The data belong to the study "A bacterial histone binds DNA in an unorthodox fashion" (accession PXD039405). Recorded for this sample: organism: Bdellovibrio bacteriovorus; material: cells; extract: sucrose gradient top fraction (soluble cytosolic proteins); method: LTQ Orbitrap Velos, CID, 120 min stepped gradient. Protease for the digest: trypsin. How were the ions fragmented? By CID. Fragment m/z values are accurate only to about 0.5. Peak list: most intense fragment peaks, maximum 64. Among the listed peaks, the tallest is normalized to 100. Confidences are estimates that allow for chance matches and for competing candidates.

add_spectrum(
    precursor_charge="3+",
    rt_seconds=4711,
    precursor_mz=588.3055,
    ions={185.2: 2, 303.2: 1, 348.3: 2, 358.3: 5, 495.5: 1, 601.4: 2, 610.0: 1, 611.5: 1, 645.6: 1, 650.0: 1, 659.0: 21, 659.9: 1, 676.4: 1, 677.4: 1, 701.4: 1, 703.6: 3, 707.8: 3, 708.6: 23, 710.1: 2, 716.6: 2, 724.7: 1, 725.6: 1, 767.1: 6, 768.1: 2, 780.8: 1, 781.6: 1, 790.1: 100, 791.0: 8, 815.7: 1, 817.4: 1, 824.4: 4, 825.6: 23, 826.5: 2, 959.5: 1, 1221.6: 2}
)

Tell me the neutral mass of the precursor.
Multiplying (m/z − 1.00728) by 3 gives a neutral mass of 1761.895 Da.

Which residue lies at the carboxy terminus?
Lysine (K)

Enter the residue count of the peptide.
15 residues.

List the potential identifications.
- IAYVDQTRETLDPNK | 99%

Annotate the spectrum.
358.3 -> y3 +PNK | 601.4 -> y10++ | 659.0 -> y11++ +D | 708.6 -> y12++ +V | 790.1 -> y13++ +Y | 825.6 -> y14++ +A | 703.6 -> b12++

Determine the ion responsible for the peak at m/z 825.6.
m/z 825.6 represents y14++, namely the last 14 residues (AYVDQTRETLDPNK), charge 2+.

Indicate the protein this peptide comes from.
Energy-dependent translational throttle protein EttA (ettA, A0A1Z3NA05, Bdellovibrio bacteriovorus), residues 392 to 406.

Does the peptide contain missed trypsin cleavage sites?
1 in total, after R8.

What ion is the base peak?
m/z 790.1 corresponds to y13++, i.e. the last 13 residues (YVDQTRETLDPNK), charge 2+.